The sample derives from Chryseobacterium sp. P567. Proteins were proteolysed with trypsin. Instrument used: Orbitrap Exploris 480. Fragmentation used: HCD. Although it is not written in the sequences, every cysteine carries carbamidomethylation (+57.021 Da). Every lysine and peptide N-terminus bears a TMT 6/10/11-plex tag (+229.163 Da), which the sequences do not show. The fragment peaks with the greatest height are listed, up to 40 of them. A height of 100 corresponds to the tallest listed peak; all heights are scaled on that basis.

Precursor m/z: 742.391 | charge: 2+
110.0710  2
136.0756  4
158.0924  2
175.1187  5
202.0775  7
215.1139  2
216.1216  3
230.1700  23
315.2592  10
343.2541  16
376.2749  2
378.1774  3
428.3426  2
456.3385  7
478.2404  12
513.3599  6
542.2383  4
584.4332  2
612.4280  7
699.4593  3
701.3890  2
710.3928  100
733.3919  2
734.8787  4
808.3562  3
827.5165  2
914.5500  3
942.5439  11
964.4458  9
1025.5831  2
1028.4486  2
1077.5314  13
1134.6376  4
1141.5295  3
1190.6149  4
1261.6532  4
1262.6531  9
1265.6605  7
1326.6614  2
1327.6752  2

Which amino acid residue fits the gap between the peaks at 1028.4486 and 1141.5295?
The two peaks differ by 113.0809; this matches leucine or isoleucine (L/I), residue mass 113.0841.

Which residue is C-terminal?
R, arginine.

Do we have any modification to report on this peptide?
Yes, record oxidation on M8.

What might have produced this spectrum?
- IIGVSQDM(ox)YGR | high, 99%

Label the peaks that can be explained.
m/z 136.0756: imm. Y
m/z 158.0924: y1-NH3
m/z 175.1187: y1
m/z 215.1139: y2-NH3
m/z 230.1700: whole tag
m/z 315.2592: a1
m/z 343.2541: b1
m/z 378.1774: y3-NH3
m/z 428.3426: a2
m/z 456.3385: b2
m/z 478.2404: y4-CH4SO
m/z 513.3599: b3
m/z 542.2383: y4
m/z 584.4332: a4
m/z 612.4280: b4
m/z 699.4593: b5
m/z 710.3928: precursor-CH4SO++
m/z 733.3919: precursor-H2O++
m/z 808.3562: y7-CH4SO
m/z 827.5165: b6
m/z 914.5500: a7
m/z 942.5439: b7
m/z 964.4458: y9-CH4SO
m/z 1025.5831: b8-CH4SO
m/z 1028.4486: y9
m/z 1077.5314: y10-CH4SO
m/z 1141.5295: y10

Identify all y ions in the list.
y1, y4, y9 and y10.